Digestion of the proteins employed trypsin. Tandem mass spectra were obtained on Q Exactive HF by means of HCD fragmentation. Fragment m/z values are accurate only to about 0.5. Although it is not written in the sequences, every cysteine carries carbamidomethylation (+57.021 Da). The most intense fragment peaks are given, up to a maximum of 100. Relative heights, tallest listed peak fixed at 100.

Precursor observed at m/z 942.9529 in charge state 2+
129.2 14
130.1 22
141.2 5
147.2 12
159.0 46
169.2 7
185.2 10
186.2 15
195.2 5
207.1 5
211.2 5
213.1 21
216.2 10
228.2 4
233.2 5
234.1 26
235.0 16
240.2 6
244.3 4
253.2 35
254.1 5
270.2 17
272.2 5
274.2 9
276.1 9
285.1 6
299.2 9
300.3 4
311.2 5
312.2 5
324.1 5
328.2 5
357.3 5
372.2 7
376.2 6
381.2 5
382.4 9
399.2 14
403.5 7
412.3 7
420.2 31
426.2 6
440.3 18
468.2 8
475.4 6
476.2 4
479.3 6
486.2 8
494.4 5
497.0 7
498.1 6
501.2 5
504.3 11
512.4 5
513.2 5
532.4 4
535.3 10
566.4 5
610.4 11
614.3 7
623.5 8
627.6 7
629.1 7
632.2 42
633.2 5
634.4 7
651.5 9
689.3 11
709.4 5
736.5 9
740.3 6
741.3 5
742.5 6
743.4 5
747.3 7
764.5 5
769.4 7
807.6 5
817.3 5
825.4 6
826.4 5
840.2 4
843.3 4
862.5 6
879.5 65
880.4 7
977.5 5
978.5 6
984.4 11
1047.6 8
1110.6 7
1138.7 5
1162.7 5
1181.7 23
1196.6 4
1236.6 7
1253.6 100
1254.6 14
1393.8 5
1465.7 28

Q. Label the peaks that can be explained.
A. 130.1 is y1-17, 147.2 is y1, 159.0 is Imm-W, 234.1 is y2, 253.2 is b2-17, 270.2 is b2, 420.2 is y3, 440.3 is b7^2+, 486.2 is b4-18, 504.3 is b4, 535.3 is y4, 614.3 is y5-18, 623.5 is a5, 632.2 is y5, 633.2 is y5 iso1, 634.4 is b5-17, 651.5 is b5, 736.5 is a6, 764.5 is b6, 862.5 is b7-17, 879.5 is b7, 880.4 is b7 iso1, 978.5 is b8, 1110.6 is a9, 1138.7 is b9, 1236.6 is b10-17, 1253.6 is b10, 1254.6 is b10 iso1, 1465.7 is b12

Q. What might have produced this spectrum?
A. LRPHFLDVCDPDWSK (confident)

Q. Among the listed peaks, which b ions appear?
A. b2, b4, b5, b6, b7, b8, b9, b10 and b12.

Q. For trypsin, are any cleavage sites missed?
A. Zero.

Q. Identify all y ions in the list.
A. y1, y2, y3, y4 and y5.